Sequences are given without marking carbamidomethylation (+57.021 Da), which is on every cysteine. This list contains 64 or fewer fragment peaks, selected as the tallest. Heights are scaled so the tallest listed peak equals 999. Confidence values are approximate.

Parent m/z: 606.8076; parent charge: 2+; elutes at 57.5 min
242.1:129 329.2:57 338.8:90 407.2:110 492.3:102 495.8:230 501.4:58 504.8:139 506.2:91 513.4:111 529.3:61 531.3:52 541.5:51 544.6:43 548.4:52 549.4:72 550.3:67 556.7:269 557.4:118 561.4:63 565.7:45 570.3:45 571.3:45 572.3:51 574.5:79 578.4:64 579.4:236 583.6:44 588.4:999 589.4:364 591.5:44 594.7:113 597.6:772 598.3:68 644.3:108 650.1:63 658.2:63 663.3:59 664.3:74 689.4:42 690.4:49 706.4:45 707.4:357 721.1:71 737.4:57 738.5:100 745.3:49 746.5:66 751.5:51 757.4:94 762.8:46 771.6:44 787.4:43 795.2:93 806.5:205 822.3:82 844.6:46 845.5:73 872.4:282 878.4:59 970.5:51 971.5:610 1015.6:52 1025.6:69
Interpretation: IQVDLDSEQR[Label:13C(6)15N(4)] (firm, 99%)
Elemental formula: C43[13C]6H83N11[15N]4O20; Theoretical neutral mass: 1211.6021 Da; Explained intensity: 26%; Cleavages seen: 5 of 9; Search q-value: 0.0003; Protein match: Methionine--tRNA ligase (metG, P67578); Protein positions: 583-592; Protein's organism: Staphylococcus aureus; Precursor neutral mass: 1211.601 Da
Peak annotations:
242.1	b2
529.3	y4
597.6	precursor-H2O 2+
644.3	y5
757.4	y6
872.4	y7
971.5	y8

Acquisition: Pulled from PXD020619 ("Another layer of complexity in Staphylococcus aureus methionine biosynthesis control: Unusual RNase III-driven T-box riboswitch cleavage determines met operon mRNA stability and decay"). Sample from Staphylococcus aureus subsp. aureus str. Newman. Digestion: trypsin. Fragmentation technique: CID. Low-resolution MS/MS; allow 0.5 m/z on fragment masses.